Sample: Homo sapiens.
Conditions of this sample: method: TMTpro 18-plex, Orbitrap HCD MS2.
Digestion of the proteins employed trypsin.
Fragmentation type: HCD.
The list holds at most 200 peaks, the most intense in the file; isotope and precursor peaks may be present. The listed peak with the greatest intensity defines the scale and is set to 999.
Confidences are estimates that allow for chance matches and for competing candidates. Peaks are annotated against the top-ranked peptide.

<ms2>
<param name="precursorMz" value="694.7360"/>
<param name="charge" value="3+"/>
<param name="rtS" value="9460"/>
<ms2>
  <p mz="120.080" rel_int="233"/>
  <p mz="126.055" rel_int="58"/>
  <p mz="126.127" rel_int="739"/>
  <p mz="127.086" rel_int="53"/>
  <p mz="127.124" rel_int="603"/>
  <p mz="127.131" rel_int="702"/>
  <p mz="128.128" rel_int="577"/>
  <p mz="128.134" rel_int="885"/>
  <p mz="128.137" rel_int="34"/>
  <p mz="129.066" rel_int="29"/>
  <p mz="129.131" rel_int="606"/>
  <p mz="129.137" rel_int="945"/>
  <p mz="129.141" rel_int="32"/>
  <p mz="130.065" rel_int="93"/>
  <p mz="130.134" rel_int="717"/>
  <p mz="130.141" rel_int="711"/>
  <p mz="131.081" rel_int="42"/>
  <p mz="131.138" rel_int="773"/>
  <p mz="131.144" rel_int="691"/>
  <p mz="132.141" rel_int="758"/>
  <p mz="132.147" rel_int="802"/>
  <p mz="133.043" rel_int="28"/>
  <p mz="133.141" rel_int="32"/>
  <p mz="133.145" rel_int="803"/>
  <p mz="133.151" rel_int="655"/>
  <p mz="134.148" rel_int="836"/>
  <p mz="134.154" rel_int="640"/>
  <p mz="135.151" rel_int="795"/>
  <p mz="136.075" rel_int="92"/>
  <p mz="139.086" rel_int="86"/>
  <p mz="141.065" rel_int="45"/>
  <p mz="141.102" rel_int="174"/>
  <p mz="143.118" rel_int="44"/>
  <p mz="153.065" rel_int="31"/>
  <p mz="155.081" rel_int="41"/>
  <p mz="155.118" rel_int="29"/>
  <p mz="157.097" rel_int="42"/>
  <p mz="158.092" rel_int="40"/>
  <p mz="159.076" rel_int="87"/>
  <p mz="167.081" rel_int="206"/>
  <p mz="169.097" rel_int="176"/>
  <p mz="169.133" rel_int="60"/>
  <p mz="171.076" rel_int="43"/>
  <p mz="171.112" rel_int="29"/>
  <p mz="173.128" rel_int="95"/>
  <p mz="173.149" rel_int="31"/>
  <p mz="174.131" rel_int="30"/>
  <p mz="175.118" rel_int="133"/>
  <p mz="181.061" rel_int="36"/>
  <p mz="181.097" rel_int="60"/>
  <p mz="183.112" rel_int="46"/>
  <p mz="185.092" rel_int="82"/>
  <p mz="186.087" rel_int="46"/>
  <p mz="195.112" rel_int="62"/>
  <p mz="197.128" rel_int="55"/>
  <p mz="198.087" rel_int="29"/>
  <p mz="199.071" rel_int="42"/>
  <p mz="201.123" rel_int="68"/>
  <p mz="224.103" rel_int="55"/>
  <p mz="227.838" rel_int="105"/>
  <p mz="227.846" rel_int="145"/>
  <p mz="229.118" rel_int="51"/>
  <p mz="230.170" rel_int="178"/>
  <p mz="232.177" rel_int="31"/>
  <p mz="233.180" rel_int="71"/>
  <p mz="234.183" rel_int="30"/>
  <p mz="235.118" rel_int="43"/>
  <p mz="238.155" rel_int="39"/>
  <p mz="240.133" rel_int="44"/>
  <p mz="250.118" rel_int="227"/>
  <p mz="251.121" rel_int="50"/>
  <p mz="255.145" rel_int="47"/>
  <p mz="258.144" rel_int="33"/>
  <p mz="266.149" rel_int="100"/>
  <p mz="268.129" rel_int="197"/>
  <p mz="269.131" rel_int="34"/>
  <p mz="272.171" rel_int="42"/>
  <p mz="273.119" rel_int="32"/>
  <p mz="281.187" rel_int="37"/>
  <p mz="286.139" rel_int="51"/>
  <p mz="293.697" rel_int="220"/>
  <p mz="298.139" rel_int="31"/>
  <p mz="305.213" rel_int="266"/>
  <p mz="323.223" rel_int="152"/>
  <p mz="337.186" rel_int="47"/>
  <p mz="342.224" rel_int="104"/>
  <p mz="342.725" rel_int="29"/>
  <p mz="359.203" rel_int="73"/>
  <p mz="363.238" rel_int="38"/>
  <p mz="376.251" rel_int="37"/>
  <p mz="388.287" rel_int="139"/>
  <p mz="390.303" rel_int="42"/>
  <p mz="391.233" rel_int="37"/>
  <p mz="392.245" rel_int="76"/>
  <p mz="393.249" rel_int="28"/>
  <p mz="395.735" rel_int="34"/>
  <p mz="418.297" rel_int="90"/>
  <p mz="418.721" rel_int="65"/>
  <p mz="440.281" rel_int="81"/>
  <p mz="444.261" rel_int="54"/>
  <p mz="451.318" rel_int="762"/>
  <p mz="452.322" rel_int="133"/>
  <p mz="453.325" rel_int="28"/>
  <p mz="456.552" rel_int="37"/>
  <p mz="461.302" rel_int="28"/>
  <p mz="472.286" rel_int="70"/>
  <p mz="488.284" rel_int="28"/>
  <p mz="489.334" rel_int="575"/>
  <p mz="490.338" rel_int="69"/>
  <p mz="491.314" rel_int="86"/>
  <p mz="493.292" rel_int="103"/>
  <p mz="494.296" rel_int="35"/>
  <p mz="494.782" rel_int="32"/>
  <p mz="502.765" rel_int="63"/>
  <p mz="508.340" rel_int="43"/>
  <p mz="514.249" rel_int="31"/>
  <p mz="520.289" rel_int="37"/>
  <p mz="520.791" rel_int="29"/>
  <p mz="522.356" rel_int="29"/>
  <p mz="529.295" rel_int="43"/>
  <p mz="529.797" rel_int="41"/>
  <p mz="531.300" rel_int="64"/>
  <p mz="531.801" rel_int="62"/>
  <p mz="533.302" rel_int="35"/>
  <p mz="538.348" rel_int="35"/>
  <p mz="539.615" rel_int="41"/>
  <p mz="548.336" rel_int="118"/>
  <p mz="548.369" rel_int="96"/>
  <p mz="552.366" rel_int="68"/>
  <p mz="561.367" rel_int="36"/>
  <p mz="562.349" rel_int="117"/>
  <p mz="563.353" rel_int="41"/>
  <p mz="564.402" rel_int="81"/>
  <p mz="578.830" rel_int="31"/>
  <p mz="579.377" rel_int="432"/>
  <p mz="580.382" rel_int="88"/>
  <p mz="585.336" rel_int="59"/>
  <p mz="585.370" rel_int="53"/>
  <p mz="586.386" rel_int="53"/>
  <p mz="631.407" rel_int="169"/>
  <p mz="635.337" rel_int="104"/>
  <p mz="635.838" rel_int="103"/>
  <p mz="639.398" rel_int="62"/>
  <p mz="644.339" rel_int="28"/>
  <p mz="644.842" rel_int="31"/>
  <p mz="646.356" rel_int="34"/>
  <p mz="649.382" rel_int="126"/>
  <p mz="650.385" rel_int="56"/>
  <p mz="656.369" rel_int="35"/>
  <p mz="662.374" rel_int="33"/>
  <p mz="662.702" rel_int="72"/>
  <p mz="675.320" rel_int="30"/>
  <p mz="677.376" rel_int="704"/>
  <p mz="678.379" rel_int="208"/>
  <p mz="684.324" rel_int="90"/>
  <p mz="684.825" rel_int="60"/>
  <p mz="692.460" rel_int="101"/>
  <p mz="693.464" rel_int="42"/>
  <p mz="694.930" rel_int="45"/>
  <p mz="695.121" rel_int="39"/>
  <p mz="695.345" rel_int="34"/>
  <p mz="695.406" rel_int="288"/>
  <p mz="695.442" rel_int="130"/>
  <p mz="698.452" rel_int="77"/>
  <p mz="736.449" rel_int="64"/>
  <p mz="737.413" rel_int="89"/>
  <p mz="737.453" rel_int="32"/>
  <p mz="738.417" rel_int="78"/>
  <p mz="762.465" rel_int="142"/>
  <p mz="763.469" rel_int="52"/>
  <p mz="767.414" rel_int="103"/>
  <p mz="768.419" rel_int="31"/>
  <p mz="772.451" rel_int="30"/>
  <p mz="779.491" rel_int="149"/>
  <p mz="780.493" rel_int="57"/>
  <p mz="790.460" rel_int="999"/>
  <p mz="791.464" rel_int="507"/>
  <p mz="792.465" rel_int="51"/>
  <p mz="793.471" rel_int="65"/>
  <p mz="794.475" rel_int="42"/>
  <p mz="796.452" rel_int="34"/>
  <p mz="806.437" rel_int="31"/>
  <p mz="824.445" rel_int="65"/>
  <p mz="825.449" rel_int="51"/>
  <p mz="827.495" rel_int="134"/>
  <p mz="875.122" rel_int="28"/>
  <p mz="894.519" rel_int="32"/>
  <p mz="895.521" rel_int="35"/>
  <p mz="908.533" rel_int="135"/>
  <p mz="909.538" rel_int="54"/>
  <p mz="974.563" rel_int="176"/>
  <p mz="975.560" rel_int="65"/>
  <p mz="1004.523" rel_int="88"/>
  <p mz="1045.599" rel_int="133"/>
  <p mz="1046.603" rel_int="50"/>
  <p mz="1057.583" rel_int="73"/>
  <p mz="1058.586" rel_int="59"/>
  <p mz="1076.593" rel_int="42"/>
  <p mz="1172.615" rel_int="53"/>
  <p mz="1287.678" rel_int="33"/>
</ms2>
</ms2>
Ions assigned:
451.318  y1 +K(+304.21)
579.377  y2 +Q
692.460  y3 +L
779.491  y4 +S
908.533  y5 +E
531.300  y12+++
392.245  b1 +(+304.21)-S
491.314  b2 +V
548.336  b3 +G
677.376  b4 +E
790.460  b5 +L
561.367  y2-H2O
562.349  y2-NH3
762.465  y4-NH3
772.451  b5-H2O
1057.583  b8-H2O
649.382  a4
268.129  internal VGE-H2O
286.139  internal VGE
514.249  internal PSTVE
305.213  tag ion
126.127  reporter
127.124  reporter
127.131  reporter
128.128  reporter
128.134  reporter
128.137  reporter
129.131  reporter
129.137  reporter
129.141  reporter
130.134  reporter
130.141  reporter
131.138  reporter
131.144  reporter
132.141  reporter
132.147  reporter
133.141  reporter
133.145  reporter
133.151  reporter
134.148  reporter
134.154  reporter
135.151  reporter
269.131  internal VGE-H2O 13C
393.249  b1 13C
452.322  y1 13C
453.325  y1 13C2
563.353  y2-NH3 13C
580.382  y2 13C
650.385  a4 13C
678.379  b4 13C
693.464  y3 13C
763.469  y4-NH3 13C
780.493  y4 13C
791.464  b5 13C
792.465  b5 13C2
909.538  y5 13C
1058.586  b8-H2O 13C
Shortlist: {"(+304.21)-SVGELPSTVESLQK(+304.21)": 0.99}
Elemental formula: C79[13C]14H158N18[15N]4O30; Theoretical neutral mass: 2081.1865 Da; Error: -0.2 ppm; Explained intensity: 66%; Backbone bonds with an ion: 10 of 13; From protein: Cytoskeleton-associated protein 4 (CKAP4, Q07065); Species: Homo sapiens; Measured neutral mass: 2081.186 Da; Stretches of unproven order: P6-V9